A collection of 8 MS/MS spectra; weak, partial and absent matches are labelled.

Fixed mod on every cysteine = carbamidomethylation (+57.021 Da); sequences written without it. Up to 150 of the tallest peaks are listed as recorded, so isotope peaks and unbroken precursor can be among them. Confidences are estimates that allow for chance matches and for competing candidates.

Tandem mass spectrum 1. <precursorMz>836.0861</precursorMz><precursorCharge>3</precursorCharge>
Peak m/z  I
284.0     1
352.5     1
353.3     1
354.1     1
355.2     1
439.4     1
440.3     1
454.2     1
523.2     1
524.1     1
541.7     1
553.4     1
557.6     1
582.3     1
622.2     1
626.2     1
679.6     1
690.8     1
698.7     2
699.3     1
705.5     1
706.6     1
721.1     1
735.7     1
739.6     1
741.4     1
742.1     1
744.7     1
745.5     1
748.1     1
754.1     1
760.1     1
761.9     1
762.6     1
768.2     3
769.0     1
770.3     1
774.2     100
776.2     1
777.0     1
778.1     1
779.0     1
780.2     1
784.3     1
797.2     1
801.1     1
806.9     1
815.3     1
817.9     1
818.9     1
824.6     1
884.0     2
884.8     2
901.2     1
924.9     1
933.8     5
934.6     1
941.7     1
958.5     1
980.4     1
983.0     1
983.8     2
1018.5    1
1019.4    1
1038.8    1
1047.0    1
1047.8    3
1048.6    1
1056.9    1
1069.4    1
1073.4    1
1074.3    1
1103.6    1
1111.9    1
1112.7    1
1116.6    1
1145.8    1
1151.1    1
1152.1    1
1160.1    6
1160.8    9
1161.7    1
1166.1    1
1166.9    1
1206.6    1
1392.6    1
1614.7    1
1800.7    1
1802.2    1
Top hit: unidentified

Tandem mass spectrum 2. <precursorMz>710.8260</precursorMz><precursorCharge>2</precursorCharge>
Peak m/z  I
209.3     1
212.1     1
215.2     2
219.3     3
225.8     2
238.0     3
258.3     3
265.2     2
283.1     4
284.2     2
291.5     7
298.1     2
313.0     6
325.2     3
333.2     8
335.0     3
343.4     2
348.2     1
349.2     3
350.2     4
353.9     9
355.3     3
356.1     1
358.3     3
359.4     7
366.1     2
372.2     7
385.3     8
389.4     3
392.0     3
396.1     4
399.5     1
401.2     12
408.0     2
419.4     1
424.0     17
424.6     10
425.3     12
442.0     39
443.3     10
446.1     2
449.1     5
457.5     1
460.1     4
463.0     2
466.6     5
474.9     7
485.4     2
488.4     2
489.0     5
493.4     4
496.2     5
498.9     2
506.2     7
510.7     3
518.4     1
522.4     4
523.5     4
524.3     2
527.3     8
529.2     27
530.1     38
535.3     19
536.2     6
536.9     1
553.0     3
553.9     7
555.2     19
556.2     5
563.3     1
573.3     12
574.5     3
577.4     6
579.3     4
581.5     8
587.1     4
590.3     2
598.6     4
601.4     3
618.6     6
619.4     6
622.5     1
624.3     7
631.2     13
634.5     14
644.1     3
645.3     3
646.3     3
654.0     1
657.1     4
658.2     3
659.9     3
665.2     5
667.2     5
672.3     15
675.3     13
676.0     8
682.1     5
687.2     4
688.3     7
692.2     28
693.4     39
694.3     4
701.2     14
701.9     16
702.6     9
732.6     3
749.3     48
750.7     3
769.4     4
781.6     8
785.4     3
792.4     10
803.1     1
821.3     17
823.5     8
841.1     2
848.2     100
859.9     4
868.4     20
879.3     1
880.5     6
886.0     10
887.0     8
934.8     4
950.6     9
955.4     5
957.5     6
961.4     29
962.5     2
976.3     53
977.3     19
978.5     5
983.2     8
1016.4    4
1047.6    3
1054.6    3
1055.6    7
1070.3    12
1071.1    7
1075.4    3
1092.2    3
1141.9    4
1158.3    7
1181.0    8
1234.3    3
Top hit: EGDSAIVDVDSEGK [fairly high, 95%]
Modifications: none; Calculated monoisotopic mass: 1419.6365 Da; Error: +0.6 ppm; Matched intensity: 29%; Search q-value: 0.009
Fragment matches:
* 333.2 = y3
* 460.1 = b5
* 535.3 = y5
* 536.2 = y5 M+1
* 555.2 = b6-18
* 556.2 = b6-18 M+1
* 573.3 = b6
* 574.5 = b6 M+1
* 634.5 = y6
* 672.3 = b7
* 701.9 = precursor-18^2
* 749.3 = y7
* 769.4 = b8-18
* 848.2 = y8
* 868.4 = b9-18
* 961.4 = y9
* 962.5 = y9 M+1
* 1070.3 = b11-18

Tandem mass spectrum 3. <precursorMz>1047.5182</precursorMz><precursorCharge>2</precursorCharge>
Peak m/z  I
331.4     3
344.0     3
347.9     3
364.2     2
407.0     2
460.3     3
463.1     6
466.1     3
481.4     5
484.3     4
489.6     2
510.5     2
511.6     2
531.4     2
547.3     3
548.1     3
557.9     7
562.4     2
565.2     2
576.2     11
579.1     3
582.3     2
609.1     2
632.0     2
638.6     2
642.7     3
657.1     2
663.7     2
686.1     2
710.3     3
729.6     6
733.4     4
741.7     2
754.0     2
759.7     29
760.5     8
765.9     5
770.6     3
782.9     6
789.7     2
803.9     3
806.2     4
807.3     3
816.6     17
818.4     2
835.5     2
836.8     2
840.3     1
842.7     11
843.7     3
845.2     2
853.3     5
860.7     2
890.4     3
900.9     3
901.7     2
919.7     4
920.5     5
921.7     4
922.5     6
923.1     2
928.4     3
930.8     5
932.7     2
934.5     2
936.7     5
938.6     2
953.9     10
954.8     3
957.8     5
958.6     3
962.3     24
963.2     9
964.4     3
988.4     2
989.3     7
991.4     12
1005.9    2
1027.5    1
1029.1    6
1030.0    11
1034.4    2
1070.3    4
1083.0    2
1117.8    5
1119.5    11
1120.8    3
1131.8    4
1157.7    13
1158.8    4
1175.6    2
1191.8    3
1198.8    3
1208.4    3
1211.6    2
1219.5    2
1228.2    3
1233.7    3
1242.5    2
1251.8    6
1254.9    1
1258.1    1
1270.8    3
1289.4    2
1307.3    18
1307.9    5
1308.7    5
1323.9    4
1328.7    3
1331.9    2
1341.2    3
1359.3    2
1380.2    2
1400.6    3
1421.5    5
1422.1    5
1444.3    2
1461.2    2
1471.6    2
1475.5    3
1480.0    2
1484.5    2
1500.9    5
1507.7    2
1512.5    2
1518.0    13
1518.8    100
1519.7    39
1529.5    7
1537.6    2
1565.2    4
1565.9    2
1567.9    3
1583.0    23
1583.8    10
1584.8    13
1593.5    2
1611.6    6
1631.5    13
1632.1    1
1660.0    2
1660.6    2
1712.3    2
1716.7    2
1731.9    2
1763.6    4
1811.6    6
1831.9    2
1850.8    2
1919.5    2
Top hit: SFEVLPNPGDSVSSLSFSPK [medium, 80%]; or none of these [very low, 20%]
Fragment matches:
* 463.1 = b4
* 576.2 = b5
* 759.7 = y15^2
* 816.6 = y16^2
* 1307.3 = y13
* 1421.5 = y14
* 1518.8 = y15
* 1519.7 = y15 M+1
* 1529.5 = b15
* 1631.5 = y16
* 1763.6 = b17

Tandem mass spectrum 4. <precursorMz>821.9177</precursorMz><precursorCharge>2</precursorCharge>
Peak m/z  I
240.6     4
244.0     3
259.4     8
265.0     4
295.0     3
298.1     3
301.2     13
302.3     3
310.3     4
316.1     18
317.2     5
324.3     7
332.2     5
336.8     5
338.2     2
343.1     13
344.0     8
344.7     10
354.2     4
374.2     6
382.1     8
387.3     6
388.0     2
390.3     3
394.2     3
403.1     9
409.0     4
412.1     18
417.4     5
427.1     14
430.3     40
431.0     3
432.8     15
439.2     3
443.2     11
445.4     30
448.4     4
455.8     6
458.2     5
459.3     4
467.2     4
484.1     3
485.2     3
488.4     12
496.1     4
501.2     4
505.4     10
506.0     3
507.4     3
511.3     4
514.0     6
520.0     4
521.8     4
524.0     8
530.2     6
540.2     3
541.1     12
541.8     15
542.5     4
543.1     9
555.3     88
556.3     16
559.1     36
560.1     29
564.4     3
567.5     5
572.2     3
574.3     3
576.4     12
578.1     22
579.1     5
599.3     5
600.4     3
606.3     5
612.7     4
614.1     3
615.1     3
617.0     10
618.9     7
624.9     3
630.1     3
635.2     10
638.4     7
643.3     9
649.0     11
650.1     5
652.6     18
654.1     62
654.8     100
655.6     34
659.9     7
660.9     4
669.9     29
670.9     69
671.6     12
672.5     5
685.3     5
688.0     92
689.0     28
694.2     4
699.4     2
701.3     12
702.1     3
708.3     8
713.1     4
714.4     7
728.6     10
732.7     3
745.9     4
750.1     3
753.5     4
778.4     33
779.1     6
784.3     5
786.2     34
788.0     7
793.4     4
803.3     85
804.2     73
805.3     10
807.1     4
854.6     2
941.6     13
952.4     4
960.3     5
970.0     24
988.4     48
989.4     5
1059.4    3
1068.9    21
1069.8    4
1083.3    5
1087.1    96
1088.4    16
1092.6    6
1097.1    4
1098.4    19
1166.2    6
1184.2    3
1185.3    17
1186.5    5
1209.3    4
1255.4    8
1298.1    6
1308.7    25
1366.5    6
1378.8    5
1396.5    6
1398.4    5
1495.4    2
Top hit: unidentified

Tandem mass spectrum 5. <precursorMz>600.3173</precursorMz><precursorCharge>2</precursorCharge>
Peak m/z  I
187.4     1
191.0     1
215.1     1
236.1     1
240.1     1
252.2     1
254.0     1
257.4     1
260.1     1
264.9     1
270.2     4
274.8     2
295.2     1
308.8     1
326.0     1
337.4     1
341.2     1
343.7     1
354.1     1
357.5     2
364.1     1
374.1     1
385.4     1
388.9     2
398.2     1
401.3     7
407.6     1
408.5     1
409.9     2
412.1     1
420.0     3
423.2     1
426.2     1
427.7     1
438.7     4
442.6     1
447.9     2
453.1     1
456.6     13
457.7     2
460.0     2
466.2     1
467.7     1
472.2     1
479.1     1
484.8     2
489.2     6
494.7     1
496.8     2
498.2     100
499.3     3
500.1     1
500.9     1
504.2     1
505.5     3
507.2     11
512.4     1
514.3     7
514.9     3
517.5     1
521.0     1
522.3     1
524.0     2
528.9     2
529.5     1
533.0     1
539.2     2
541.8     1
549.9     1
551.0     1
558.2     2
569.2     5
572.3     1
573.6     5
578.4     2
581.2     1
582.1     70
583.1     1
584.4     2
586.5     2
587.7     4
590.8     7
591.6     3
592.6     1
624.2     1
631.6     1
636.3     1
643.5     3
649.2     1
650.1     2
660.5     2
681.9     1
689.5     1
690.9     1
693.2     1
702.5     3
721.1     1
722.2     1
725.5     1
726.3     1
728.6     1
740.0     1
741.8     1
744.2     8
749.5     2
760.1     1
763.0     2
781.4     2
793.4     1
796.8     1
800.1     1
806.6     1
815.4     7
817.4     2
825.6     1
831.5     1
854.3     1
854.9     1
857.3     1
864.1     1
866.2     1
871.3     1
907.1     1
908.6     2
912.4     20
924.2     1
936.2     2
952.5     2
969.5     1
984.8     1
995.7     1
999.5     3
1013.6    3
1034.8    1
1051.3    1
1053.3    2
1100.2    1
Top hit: VSTPATEIPER [high, 98%]
Modifications: none; Calculated monoisotopic mass: 1198.6194 Da; Error: +0.6 ppm; Matched intensity: 44%; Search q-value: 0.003
Fragment matches:
* 270.2 = b3-18
* 401.3 = y3
* 456.6 = y8^2 or b5
* 498.2 = y9-18^2
* 507.2 = y9^2
* 514.3 = y4
* 643.5 = y5
* 744.2 = y6
* 781.4 = b8-18
* 815.4 = y7
* 912.4 = y8
* 1013.6 = y9

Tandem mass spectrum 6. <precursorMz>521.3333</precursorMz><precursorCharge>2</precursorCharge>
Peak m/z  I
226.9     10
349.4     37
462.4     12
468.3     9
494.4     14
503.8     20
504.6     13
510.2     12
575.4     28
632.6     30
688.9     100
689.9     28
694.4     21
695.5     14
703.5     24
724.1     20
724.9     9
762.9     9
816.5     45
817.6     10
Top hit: not identified

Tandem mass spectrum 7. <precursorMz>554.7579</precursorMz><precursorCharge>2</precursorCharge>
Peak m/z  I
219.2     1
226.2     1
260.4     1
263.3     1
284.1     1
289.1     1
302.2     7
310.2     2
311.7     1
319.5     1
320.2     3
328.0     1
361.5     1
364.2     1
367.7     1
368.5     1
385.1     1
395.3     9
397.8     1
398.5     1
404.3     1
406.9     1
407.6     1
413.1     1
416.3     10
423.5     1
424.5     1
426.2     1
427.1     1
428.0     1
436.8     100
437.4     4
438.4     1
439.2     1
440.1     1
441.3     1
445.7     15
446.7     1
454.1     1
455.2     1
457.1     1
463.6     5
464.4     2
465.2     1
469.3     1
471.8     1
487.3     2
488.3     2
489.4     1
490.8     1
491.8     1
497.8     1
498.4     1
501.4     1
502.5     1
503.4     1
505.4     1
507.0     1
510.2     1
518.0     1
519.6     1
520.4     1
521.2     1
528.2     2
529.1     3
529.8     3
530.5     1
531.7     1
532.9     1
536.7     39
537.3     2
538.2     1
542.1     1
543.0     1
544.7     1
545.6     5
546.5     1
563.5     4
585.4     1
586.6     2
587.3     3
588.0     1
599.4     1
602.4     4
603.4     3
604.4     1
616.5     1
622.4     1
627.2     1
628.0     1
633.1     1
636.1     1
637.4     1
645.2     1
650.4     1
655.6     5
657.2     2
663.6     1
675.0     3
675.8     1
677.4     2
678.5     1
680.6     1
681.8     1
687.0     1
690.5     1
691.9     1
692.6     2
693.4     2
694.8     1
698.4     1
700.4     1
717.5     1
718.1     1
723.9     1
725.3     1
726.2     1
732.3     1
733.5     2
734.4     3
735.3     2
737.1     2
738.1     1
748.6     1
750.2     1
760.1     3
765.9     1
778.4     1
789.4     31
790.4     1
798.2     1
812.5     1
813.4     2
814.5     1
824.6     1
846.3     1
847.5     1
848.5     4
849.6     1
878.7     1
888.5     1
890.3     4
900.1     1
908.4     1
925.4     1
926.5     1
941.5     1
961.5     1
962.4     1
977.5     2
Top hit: MSTPEFPSGR [fairly high, 95%]
Modifications: none; Calculated monoisotopic mass: 1107.5019 Da; Error: -0.6 ppm; Matched intensity: 48%; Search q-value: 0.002
Fragment matches:
* 320.2 = b3
* 395.3 = y7^2
* 416.3 = y4
* 436.8 = y8-18^2
* 445.7 = y8^2
* 563.5 = y5
* 789.4 = y7
* 890.3 = y8
* 977.5 = y9

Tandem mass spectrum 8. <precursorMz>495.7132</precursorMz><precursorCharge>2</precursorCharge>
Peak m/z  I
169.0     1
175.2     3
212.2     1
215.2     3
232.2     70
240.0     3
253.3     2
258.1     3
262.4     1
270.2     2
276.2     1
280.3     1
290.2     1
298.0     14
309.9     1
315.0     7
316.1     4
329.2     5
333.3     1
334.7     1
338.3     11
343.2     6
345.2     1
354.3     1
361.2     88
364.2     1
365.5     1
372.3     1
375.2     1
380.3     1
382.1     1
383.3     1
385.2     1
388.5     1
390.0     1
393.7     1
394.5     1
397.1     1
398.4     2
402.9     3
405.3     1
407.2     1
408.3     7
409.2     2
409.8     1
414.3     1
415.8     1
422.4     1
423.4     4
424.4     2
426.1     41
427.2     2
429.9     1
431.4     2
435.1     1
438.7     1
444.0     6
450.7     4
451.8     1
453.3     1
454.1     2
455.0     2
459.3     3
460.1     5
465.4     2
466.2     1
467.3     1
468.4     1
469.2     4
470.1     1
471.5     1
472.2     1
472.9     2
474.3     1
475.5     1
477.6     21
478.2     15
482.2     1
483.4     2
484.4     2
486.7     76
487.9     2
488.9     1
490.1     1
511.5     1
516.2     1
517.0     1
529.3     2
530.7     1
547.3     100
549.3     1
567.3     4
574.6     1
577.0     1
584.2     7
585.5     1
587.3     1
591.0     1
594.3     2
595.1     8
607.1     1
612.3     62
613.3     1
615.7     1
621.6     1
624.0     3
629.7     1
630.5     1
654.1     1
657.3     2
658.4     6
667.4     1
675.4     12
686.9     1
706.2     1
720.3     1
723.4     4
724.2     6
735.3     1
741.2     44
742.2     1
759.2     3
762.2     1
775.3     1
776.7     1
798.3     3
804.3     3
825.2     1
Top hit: EGEQWEGR [high, 98%]
Modifications: none; Calculated monoisotopic mass: 989.4203 Da; Error: -8.5 ppm; Matched intensity: 71%; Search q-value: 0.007
Fragment matches:
* 175.2 = y1
* 215.2 = y2-17
* 232.2 = y2
* 298.0 = b3-18
* 338.3 = y5^2
* 343.2 = y3-18
* 361.2 = y3
* 426.1 = b4-18
* 427.2 = b4-18 M+1
* 431.4 = y7^2
* 486.7 = precursor-18^2
* 547.3 = y4
* 612.3 = b5-18
* 613.3 = b5-18 M+1
* 658.4 = y5-17
* 675.4 = y5
* 741.2 = b6-18
* 742.2 = b6-18 M+1
* 759.2 = b6
* 798.3 = b7-18
* 804.3 = y6

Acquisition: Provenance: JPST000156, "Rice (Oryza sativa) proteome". In terms of species, the sample is from Oryza sativa. Shotgun proteogenomics of undifferentiated cultured rice cells to build a proteome database that maps peptides to the rice genome and finds novel gene features. Tryptic digests were analysed unfractionated or after strong cation exchange or isoelectric focusing fractionation. Enzyme used for proteolysis: trypsin. Recorded on LTQ Orbitrap. The fragment scans are low resolution (about ±0.5 m/z).